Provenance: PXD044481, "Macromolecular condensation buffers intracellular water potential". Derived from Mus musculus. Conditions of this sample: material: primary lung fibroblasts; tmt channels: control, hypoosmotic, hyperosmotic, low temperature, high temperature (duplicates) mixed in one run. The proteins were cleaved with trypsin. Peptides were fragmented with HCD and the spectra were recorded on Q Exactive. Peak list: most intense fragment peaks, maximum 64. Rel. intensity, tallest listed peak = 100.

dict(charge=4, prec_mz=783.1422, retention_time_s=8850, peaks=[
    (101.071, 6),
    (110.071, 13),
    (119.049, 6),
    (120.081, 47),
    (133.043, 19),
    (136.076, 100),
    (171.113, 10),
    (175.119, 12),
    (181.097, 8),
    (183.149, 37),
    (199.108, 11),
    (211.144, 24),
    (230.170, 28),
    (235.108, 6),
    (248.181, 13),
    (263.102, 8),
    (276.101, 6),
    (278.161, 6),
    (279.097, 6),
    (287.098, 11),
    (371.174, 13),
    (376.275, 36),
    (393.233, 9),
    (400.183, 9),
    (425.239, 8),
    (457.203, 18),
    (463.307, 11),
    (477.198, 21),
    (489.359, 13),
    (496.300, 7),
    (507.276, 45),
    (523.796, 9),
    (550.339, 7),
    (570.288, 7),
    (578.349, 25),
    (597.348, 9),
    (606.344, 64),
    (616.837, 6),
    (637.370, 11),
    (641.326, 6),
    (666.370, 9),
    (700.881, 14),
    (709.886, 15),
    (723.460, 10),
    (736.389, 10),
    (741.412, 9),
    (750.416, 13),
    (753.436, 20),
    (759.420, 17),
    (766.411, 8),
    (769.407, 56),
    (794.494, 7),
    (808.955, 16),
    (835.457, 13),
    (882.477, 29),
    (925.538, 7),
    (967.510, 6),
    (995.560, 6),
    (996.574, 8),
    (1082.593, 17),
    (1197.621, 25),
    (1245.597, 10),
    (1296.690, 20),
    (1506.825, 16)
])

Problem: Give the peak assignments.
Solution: 110.071 [immonium H], 120.081 [immonium F], 133.043 [immonium C(cam)], 136.076 [immonium Y], 171.113 [PT-CO internal], 175.119 [y1], 181.097 [PT-H2O internal], 183.149 [PI-CO internal], 199.108 [PT internal], 211.144 [PI internal], 230.170 [tag ion], 235.108 [DF-CO internal], 263.102 [DF internal], 279.097 [YD internal], 371.174 [C[Carbamidomethyl]PI internal], 393.233 [b1], 425.239 [PIVD internal], 477.198 [PTYD internal], 496.300 [y4], 507.276 [b2], 578.349 [a3], 597.348 [y5], 606.344 [b3], 741.412 [a4], 753.436 [y7], 769.407 [b4], 882.477 [y8], 967.510 [b6], 995.560 [y9], 1082.593 [y10], 1197.621 [y11], 1245.597 [b8], 1296.690 [y12], 1506.825 [y14]

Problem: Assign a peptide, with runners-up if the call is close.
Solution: [TMT6plex]-YNVYPTYDFAC[Carbamidomethyl]PIVDSIEGVTHALR (confidence 99%)

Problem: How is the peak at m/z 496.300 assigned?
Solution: mz=496.300; ion=y4; description=the last 4 residues (HALR), charge 1+

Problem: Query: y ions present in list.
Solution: y1, y4, y5, y7, y8, y9, y10, y11, y12 and y14.

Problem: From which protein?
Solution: Bifunctional glutamate/proline--tRNA ligase (Eprs1, Q8CGC7), residues 371 to 395.

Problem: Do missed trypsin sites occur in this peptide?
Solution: No missed sites.